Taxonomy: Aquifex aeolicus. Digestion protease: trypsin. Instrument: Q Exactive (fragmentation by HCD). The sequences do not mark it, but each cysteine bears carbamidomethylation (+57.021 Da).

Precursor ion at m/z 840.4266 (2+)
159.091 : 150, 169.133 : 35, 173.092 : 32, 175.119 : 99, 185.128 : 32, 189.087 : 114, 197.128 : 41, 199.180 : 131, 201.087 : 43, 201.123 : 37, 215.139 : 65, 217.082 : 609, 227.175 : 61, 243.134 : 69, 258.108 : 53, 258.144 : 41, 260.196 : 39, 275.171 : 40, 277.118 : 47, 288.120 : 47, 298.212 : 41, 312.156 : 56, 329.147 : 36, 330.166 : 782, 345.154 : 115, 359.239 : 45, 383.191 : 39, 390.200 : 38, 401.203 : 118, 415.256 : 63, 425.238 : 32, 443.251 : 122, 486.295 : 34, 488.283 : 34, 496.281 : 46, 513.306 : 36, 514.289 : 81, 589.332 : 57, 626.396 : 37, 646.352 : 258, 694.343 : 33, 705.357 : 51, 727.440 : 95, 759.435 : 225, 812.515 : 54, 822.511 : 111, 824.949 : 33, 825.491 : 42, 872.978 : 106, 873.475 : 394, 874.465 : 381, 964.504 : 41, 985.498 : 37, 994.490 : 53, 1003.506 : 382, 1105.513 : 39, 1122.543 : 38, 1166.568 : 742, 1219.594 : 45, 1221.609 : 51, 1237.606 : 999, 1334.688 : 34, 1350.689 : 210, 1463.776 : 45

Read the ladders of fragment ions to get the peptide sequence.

The precursor's neutral mass is 1678.839 Da, given m/z 840.4266 and charge 2+.

y ions: C-terminus first, starting mass water plus a proton (19.018):
y1 175.119: +156.101 = R
y3 359.239: +184.120 = possibly A + L/I (order not shown)
y4 488.283: +129.044 = E
y5 589.332: +101.049 = T
y6 646.352: +57.020 = G
y7 759.435: +113.083 = L/I
y8 874.465: +115.030 = D
y9 1003.506: +129.041 = E
y10 1166.568: +163.062 = Y
y11 1237.606: +71.038 = A
y12 1350.689: +113.083 = L/I
y13 1463.776: +113.087 = L/I
Going from the last y ion to the whole peptide (MH+): 216.07 = possibly D + T, or E + S (order not shown)

b series from the N-terminal end, starting value H+ (1.007):
b2 217.082: +216.075 = possibly D + T, or E + S (order not shown)
b3 330.166: +113.084 = L/I
b4 443.251: +113.085 = L/I
b5 514.289: +71.038 = A

From these steps alone: <216.075>LLAYEDLGTE<184.120>R. L = Leu or Ile.

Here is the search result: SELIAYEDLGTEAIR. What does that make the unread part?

SE weighs 216.075, for the gap of 216.075.
AI weighs 184.121, for the gap of 184.120.
Its calculated mass is 1678.841 Da, and the precursor gives 1678.839.

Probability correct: 0.99
Peaks accounted for: int EA-CO at 173.09; y1 at 175.12; int IA at 185.13; a2 at 189.09; int LI-CO at 199.18; int EA at 201.09; int EL-CO at 215.14; b2 at 217.08; int LI at 227.18; int EL at 243.13; int GTE at 288.12; int LIA at 298.21; b3-H2O at 312.16; b3 at 330.17; y3 at 359.24; int LGTE at 401.20; a4 at 415.26; b4-H2O at 425.24; b4 at 443.25; a5 at 486.30; y4 at 488.28; b5-H2O at 496.28; b5 at 514.29; y5 at 589.33; y6 at 646.35; y7 at 759.44; y8 at 874.47; y9-H2O at 985.50; y9 at 1003.51; y10 at 1166.57; y11-H2O at 1219.59; y11 at 1237.61; y12 at 1350.69; y13 at 1463.78